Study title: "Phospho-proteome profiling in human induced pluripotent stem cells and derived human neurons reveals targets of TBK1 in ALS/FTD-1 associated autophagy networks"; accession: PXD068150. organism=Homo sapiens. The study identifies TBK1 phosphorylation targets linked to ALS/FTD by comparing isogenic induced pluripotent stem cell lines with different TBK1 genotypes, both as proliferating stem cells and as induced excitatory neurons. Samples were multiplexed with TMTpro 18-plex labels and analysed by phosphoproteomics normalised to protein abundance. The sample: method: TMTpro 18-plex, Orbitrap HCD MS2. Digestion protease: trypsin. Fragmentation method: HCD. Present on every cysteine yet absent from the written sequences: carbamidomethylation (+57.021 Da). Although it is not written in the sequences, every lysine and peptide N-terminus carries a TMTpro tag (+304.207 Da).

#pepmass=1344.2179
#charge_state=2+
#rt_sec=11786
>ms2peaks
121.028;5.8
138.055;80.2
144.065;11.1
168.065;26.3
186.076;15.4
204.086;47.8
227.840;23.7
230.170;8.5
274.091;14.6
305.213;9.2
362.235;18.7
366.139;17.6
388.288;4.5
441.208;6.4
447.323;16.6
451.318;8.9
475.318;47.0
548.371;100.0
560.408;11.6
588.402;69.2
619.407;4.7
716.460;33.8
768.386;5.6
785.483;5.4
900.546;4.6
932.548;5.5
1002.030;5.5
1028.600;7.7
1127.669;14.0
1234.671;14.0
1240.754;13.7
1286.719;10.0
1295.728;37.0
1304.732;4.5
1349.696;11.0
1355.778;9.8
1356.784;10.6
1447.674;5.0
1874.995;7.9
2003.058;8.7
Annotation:
cleaved tag 305.21
b1 362.24
int(PGGTQ) 441.21
a2 447.32
y1 451.32
b2 475.32
y2 548.37
a3 560.41
b3 588.40
y3 619.41
y4 716.46
y5-H3PO4 785.48
b7 900.55
y6-H3PO4 932.55
b8 1028.60
b9 1127.67
y10-H3PO4 1234.67
b10 1240.75
y11-H3PO4 1349.70
b11 1355.78
b11 iso1 1356.78
y11 1447.67
Candidate peptides:
1. GLLPGGTQVLDGTSGFS[Phospho]PAPK | 98%
Modifications: phosphorylation on S17
Formula: C105[13C]14H194N25[15N]4O38P
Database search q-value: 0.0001
Protein: Cyclin-L2 (CCNL2, Q96S94)
Organism: Homo sapiens
Measured neutral mass: 2686.421 Da